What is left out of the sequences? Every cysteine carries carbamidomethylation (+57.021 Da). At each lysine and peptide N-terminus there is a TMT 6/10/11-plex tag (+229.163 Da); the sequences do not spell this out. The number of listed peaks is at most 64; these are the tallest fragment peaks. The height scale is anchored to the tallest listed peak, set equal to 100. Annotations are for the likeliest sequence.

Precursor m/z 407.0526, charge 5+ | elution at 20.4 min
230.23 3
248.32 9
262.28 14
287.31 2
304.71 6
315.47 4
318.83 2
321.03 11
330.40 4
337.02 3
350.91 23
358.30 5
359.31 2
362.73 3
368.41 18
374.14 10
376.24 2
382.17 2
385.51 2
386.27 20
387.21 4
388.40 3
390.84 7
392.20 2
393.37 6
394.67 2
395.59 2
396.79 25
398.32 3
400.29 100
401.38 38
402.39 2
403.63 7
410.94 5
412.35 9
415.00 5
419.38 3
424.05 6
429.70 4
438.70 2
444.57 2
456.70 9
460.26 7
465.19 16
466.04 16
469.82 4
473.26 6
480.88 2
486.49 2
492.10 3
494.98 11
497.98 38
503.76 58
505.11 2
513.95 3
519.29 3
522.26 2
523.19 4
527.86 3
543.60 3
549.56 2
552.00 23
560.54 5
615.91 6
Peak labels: 503.76 -> y11^3+ | 396.79 -> b5^2+ | 552.00 -> b8^2+ | 350.91 -> y4^2+ | 386.27 -> b2 | 368.41 -> b8^3+ or b2-H2O | 262.28 -> b3^2+ | 494.98 -> b7^2+ | 473.26 -> y2 | 387.21 -> b2 iso1
Proposed peptide: GVHLRPVNQTARPK
Reliability: near certain
Mods: only the fixed ones; Elemental formula: C84[13C]8H157N27[15N]2O22; Calculated mass: 2030.2267 Da; Cleavages seen: 7 of 13; Protein's organism: Mus musculus; Observed mass: 2030.227 Da; Residues the ladder does not order: G1-V2, L4-R5, P6-V7, Q9-T10, A11-R12, P13-K14

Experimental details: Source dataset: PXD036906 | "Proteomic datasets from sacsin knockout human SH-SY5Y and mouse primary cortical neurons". Sample from Mus musculus. Protease used: trypsin. Ions fragmented via CID. Low-resolution MS/MS; allow 0.5 m/z on fragment masses.